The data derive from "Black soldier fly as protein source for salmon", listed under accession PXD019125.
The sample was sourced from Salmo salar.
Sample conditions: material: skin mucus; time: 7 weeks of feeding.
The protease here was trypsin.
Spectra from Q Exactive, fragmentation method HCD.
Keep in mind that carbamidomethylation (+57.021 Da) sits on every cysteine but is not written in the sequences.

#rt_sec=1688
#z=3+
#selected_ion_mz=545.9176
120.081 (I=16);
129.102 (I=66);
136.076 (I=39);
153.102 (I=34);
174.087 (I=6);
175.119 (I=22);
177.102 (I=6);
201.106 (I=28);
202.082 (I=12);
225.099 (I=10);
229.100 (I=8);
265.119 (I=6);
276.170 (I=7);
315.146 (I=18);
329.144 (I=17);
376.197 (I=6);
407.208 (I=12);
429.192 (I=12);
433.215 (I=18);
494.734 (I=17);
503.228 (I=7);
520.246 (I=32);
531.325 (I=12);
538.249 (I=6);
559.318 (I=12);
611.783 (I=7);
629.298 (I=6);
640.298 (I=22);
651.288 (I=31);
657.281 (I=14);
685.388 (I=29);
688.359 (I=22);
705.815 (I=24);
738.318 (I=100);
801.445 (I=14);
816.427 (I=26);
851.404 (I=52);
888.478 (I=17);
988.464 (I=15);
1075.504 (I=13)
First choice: GAPMGFSHLSMSGGGSR [99%]
Chemical formula: C67H106N22O22S2
Intensity explained: 56%
Cleavages seen: 13 of 16
Protein's organism: Salmo salar
Order not fixed by the main ion series: G1-A2, G14-S16
Peaks accounted for:
* 738.318 = y8
* 851.404 = y9
* 520.246 = y6
* 651.288 = y7
* 201.106 = PM-28 internal
* 705.815 = y14^2
* 175.119 = y1
* 640.298 = y13^2
* 433.215 = y5
* 494.734 = y10^2
* 120.081 = immonium F
* 988.464 = y10
* 657.281 = PMGFSH internal
* 1075.504 = y11
* 202.082 = SGG internal
* 225.099 = SH internal
* 229.100 = PM internal
* 503.228 = y15^3
* 611.783 = y12^2
* 376.197 = y4
* 538.249 = y11^2